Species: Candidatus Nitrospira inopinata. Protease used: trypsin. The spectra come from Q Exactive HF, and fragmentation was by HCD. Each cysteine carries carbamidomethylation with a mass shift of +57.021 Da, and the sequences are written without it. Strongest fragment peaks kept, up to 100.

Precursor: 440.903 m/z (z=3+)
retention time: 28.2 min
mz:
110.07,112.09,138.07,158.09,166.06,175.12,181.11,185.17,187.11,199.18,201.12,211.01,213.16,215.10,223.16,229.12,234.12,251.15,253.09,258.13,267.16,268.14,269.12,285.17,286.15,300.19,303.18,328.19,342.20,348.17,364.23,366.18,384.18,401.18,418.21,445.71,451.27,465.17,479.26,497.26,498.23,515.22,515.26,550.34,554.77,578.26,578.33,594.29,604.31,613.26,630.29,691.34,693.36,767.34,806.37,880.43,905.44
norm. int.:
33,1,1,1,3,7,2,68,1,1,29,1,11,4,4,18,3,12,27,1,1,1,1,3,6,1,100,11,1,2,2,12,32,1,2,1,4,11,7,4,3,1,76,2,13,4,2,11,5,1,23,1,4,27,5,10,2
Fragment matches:
175.12: y1 +R
303.18: y2 +Q
418.21: y3 +D
515.26: y4 +P
258.13: y4++
630.29: y5 +D
767.34: y6 +H
384.18: y6++
880.43: y7 +L
497.26: y8++ +I
554.77: y9++ +D
604.31: y10++ +V
213.16: b2 +LV
328.19: b3 +D
158.09: y1-NH3
285.17: y2-H2O
286.15: y2-NH3
401.18: y3-NH3
498.23: y4-NH3
613.26: y5-NH3
185.17: a2
300.19: a3
187.11: internal-VD-CO
201.12: internal-DI-CO
215.10: internal-VD
223.16: internal-LH-CO
229.12: internal-DI
251.15: internal-LH
253.09: internal-HD
342.20: internal-DIL
364.23: internal-ILH
366.18: internal-LHD
465.17: internal-HDPD
479.26: internal-DILH
110.07: imm(H)
112.09: imm(R-NH3)
Sequences that fit:
#1 LVDILHDPDQR (high)
Mods: none | Chemical formula: C57H93N17O19 | Calculated monoisotopic mass: 1319.6834 Da | Intensity explained: 91% | Bonds covered: 10 of 10 | Species: Candidatus Nitrospira | Neutral mass: 1319.687 Da